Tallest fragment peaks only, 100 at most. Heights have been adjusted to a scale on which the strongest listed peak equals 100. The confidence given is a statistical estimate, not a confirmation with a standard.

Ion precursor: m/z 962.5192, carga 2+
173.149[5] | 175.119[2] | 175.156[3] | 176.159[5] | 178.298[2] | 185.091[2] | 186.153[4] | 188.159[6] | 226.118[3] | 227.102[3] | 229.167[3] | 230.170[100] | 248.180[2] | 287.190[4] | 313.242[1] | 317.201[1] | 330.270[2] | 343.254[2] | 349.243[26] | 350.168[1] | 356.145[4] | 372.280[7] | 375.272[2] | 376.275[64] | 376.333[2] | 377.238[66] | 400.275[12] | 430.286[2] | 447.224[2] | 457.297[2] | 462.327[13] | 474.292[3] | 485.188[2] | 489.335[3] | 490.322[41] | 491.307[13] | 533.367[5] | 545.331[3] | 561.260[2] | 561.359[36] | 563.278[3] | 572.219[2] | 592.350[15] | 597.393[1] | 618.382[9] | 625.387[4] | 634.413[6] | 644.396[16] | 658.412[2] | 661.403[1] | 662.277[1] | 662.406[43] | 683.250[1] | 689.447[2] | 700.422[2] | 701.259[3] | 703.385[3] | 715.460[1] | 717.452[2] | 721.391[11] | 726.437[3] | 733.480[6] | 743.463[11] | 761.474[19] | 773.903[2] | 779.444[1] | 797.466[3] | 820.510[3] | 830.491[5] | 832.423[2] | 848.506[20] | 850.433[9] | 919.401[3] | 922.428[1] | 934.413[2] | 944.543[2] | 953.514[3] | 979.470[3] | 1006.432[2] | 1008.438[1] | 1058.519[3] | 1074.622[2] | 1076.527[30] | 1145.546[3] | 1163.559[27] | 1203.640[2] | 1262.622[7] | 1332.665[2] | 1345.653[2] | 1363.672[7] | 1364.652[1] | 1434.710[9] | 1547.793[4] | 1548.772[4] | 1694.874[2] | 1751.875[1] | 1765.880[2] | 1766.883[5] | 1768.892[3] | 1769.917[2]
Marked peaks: 376.28 is y1 +K[TMT6plex]; 592.35 is y3 +TD; 721.39 is y4 +E; 850.43 is y5 +E; 979.47 is y6 +E; 1076.53 is y7 +P; 1163.56 is y8 +S; 1262.62 is y9 +V; 1363.67 is y10 +T; 1434.71 is y11 +A; 1547.79 is y12 +I; 377.24 is b1 +[TMT6plex]-F; 490.32 is b2 +I; 561.36 is b3 +A; 662.41 is b4 +T; 761.47 is b5 +V; 848.51 is b6 +S; 1203.64 is b9 +PEE; 1548.77 is b12 +ETD; 703.39 is y4-H2O; 832.42 is y5-H2O; 1058.52 is y7-H2O; 1145.55 is y8-H2O; 1345.65 is y10-H2O; 644.40 is b4-H2O; 743.46 is b5-H2O; 830.49 is b6-H2O; 349.24 is a1; 462.33 is a2; 533.37 is a3; 634.41 is a4; 733.48 is a5; 820.51 is a6; 953.51 is p-H2O++; 185.09 is int. SP; 227.10 is int. PE; 356.15 is int. PEE; 485.19 is int. PEEE; 701.26 is int. PEEETD; 230.17 is whole tag
Candidate: [TMT6plex]-FIATVSPEEETDK[TMT6plex]
Match confidence: confident
Mods: a TMT 6/10/11-plex tag on the N-terminus and a TMT 6/10/11-plex tag on K13
Bonds covered: 11 of 12
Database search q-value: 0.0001
From protein: Leucine-rich repeat and WD repeat-containing protein 1 (LRWD1, Q8BUI3)
Position in protein: 152-164
Stretches of unproven order: T11-D12

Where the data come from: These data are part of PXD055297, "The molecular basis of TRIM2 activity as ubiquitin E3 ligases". Species in the dataset: Homo sapiens and Mus musculus. Digestion of the proteins employed trypsin. Peptides were fragmented with HCD.